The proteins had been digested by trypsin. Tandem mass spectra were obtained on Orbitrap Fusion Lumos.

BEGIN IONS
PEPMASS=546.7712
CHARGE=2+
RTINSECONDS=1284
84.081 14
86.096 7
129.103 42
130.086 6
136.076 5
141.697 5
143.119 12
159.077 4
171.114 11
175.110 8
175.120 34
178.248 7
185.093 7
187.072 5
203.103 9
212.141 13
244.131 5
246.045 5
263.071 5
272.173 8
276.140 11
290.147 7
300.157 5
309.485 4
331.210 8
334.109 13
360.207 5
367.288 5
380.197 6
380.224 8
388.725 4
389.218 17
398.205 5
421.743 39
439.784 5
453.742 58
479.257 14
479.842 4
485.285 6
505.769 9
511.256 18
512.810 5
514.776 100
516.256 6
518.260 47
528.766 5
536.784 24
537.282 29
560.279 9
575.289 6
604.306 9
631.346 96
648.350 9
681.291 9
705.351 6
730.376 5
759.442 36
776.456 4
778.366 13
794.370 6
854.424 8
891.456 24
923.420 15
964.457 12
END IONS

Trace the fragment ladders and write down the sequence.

The precursor at m/z 546.7712, charge 2+, has a neutral mass of 1091.528 Da.

y series (read from the C-terminus; start 19.018, water plus a proton):
y1 175.120: +156.102 = R
y2 290.147: +115.027 = D
y3 389.218: +99.071 = V
y4 518.260: +129.042 = E
y5 631.346: +113.086 = L/I
y6 759.442: +128.096 = K
Delta mass, final y ion to intact peptide (MH+): 333.09 = a stretch of undetermined residues

Here is the b series, read from the N-terminus and starting from a proton (1.007):
b? 187.072: +186.065 = a gap that may be W, or A + D, or E + G (this step gives no order)
b? 334.109: +147.037 = M(+15.99)
b? 575.289: +241.180 = a gap that may be K + L/I (this step gives no order)

Result: {186.065}M(ox)KLEVDR, incomplete where a mass is shown. Each L may be isoleucine.

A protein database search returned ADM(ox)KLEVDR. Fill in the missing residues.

Gap 186.065 -> AD (186.064)
The whole peptide comes to 1091.528 Da, against 1091.528 measured.

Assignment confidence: very high, 99%
Fragment ions:
175.12: y1 +R
290.15: y2 +D
389.22: y3 +V
518.26: y4 +E
631.35: y5 +L
759.44: y6 +K
380.22: y6²⁺
453.74: y7²⁺ +M(ox)
511.26: y8²⁺ +D
187.07: b2 +AD
334.11: b3 +M(ox)
575.29: b5 +KL
421.74: y7-CH4SO²⁺
479.26: y8-CH4SO²⁺
398.21: b4-CH4SO
159.08: a2
514.78: parent-CH4SO²⁺
84.08: Imm-K-NH3
86.10: Imm-L/I
Probable second peptide in the scan: VAELM(ox)GNSEK (2+), giving b2 171.11, b3 300.16, b5 560.28, y6 681.29, y8 923.42